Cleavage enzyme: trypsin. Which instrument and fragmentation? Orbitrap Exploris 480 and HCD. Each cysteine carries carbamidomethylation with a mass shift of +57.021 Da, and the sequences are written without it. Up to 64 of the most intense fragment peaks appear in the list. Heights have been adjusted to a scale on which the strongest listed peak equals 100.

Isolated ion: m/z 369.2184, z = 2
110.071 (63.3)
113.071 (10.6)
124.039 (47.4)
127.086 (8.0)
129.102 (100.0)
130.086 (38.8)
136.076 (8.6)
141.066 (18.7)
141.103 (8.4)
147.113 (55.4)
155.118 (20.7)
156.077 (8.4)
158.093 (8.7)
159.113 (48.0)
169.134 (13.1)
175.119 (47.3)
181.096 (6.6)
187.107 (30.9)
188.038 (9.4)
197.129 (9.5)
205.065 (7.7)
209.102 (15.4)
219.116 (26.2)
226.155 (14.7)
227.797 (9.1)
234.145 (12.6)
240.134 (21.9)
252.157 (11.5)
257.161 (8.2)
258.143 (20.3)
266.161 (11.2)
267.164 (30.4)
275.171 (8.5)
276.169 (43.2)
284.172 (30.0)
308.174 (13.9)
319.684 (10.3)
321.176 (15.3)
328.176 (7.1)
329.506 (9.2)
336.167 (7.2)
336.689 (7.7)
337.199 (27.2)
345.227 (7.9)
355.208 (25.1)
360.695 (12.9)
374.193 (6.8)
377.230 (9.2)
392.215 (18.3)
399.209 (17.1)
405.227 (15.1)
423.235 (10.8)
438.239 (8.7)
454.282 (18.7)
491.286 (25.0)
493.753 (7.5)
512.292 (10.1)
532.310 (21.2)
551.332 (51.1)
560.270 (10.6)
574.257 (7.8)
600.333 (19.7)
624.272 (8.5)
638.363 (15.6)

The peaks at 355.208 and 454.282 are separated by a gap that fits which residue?
That is a gap of 99.074, so it matches valine (V) (residue mass 99.068).

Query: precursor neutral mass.
The neutral mass is 736.422 Da, from (m/z − 1.00728) × 2.

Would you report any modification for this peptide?
Nope.

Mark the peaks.
147.11 y1 +K, 284.17 y2 +H, 355.21 y3 +A, 454.28 y4 +V, 551.33 y5 +P, 276.17 y5 2+, 638.36 y6 +S, 319.68 y6 2+, 187.11 b2 +VS, 129.10 y1-H2O, 130.09 y1-NH3, 266.16 y2-H2O, 337.20 y3-H2O, 159.11 a2, 308.17 internal VAH, 405.23 internal PVAH, 110.07 imm H

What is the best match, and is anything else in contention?
1) VSPVAHK	99%

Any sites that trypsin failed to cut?
Missed cleavages: none.

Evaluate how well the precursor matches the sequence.
The error is -1.3 ppm, given a calculated m/z of 369.2189.